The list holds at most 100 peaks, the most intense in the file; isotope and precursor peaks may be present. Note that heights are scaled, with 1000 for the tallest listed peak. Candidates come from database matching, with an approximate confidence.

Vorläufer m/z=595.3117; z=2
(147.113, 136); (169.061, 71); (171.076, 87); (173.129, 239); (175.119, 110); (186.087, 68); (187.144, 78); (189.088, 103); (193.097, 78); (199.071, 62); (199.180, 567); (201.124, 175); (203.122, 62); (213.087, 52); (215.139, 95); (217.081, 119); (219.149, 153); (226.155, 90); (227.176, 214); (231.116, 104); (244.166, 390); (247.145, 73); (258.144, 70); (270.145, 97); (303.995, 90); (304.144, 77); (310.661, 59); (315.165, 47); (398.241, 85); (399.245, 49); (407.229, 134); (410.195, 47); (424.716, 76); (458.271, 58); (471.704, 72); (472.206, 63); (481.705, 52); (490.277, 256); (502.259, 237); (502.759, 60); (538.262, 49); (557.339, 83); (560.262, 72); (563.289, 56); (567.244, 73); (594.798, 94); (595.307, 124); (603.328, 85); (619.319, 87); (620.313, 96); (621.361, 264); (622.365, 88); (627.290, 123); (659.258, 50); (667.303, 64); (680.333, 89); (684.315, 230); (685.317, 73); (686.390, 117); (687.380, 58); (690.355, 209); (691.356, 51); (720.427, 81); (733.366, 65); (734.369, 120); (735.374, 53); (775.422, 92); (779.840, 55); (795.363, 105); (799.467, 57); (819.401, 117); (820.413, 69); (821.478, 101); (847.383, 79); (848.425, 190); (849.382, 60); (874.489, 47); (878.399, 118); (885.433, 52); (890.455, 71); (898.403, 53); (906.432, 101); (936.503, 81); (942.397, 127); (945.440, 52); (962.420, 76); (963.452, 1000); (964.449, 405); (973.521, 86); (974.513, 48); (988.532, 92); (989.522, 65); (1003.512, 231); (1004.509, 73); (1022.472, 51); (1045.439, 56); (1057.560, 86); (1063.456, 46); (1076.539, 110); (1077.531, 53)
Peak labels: 175.119 = y1 +R | 490.277 = y4 +PAF | 619.319 = y5 +E | 690.355 = y6 +A | 819.401 = y7 +E | 906.432 = y8 +S | 963.452 = y9 +G | 1076.539 = y10 +L | 227.176 = b2 +IL | 945.440 = y9-H2O | 199.180 = a2 | 258.144 = internal-LGS | 691.356 = y6 iso1 | 964.449 = y9 iso1
Candidate peptides:
1) ILGSEAEPAFR 99%
Molecular formula: C53H84N14O17 | Calculated mass: 1188.6139 Da | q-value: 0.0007 | Protein: Probable glutathione peroxidase 8 (GPX8, Q2NL01) | Protein positions: 142-152 | Species: Bos taurus | Order not shown by the fragments: P8-F10
Likely also present: M(ox)RPPEGYDTVTLYPK, charge 3, m/z 594.97; its peaks: 147.113 = y1 | 244.166 = y2 | 304.144 = b2 | 407.229 = y3 | 621.361 = y5 | 627.290 = b5 | 684.315 = b6 | 720.427 = y6 | 821.478 = y7 | 936.503 = y8 | 1063.456 = b9

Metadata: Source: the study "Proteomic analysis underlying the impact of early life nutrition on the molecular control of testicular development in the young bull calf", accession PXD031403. The sample analysed here came from Bos taurus. The sample: material: testes parenchyma. Peptides were generated by digestion with trypsin. Precursors were fragmented using HCD; instrument: Q Exactive.